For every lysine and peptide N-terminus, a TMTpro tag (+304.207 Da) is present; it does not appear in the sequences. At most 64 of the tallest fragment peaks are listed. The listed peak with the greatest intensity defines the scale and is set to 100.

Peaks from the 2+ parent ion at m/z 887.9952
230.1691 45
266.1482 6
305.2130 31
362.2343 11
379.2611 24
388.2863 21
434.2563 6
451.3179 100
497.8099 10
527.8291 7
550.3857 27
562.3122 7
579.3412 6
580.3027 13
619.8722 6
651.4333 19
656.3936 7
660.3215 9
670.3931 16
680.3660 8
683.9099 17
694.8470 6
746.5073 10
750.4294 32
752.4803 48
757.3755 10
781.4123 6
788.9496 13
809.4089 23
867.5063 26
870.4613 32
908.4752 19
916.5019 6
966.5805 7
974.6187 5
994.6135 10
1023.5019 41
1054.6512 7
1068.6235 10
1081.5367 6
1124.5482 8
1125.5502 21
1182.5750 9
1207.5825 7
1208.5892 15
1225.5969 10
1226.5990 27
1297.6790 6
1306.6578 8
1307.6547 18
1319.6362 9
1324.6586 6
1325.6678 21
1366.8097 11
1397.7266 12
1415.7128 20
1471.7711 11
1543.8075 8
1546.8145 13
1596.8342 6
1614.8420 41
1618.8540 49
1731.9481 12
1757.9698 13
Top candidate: GW(+31.99)QTVDTTVK, 90%
Modified residues: dioxidation on W2
Elemental formula: C66[13C]14H129N15[15N]4O25
Calculated monoisotopic mass: 1773.9758 Da
Precursor mass error: +0.0 ppm
Cleavages seen: 8 of 9
From protein: Titin (Ttn, A2ASS6)
Species: Mus musculus
Observed mass: 1773.976 Da
Order not fixed by the main ion series: Q3-T4
Ions assigned: {"451.32": "y(1)", "550.39": "y(2)", "651.43": "y(3)", "752.48": "y(4)", "867.51": "y(5)", "434.26": "y(5) 2+", "966.58": "y(6)", "362.23": "b(1)", "580.30": "b(2)", "809.41": "b(4)", "908.48": "b(5)", "1023.50": "b(6)", "1124.55": "b(7)", "1225.60": "b(8)", "1324.66": "b(9)", "1207.58": "b(8)-H2O", "1306.66": "b(9)-H2O", "680.37": "a(3)", "781.41": "a(4)", "305.21": "whole tag"}

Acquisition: Taxonomy: Mus musculus. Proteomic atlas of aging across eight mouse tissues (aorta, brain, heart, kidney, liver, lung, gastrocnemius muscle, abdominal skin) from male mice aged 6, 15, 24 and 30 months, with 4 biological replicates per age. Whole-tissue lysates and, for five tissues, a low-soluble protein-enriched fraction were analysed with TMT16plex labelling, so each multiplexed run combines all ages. The sample: strain: C57BL/6J; genotype: wild type; mixed in run: ages 6, 15, 24 and 30 months. The proteins underwent trypsin digestion. Measured on Orbitrap Fusion Lumos.